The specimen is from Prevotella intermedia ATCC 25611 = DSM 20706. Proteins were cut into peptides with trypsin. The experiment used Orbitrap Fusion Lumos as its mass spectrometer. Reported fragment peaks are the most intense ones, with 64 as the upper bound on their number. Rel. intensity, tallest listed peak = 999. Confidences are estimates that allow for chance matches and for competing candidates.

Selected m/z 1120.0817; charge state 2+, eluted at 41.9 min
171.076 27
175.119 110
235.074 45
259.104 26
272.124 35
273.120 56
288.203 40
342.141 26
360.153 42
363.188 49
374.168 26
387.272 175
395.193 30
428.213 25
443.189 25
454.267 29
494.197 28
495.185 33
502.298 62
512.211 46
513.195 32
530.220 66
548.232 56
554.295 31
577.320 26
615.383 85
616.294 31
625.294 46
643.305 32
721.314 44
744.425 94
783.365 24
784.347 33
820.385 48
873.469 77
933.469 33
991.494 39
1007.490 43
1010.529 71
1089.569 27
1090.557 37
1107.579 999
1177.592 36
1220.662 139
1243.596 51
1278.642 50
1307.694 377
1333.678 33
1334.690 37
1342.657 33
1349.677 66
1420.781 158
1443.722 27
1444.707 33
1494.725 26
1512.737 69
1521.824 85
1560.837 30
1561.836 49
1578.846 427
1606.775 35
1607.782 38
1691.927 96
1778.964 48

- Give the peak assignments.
  175.119 y1 +R | 288.203 y2 +I | 387.272 y3 +V | 502.298 y4 +D | 615.383 y5 +I | 744.425 y6 +E | 873.469 y7 +E | 1010.529 y8 +H | 1107.579 y9 +P | 1220.662 y10 +L | 1307.694 y11 +S | 1420.781 y12 +L | 1521.824 y13 +T | 1578.846 y14 +G | 1691.927 y15 +I | 1778.964 y16 +S | 548.232 b6 | 1089.569 y9-H2O | 1090.557 y9-NH3 | 1560.837 y14-H2O | 171.076 b2-H2O | 272.124 b3-H2O | 443.189 b5-H2O | 530.220 b6-H2O | 643.305 b7-H2O | 1349.677 b14-NH3 | 1606.775 b16-H2O | 259.104 internal GNS | 273.120 internal TGN | 360.153 internal TGNS | 374.168 internal TTGN | 721.314 internal PHEEID | 1561.836 y14-H2O M+1 | 1607.782 b16-H2O M+1

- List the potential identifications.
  {"STTGNSIGTLSLPHEEIDVIR": 0.99}

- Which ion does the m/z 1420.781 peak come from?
  m/z 1420.781 corresponds to y12, i.e. the last 12 residues (LSLPHEEIDVIR), charge 1+.

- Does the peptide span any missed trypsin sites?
  No site was missed.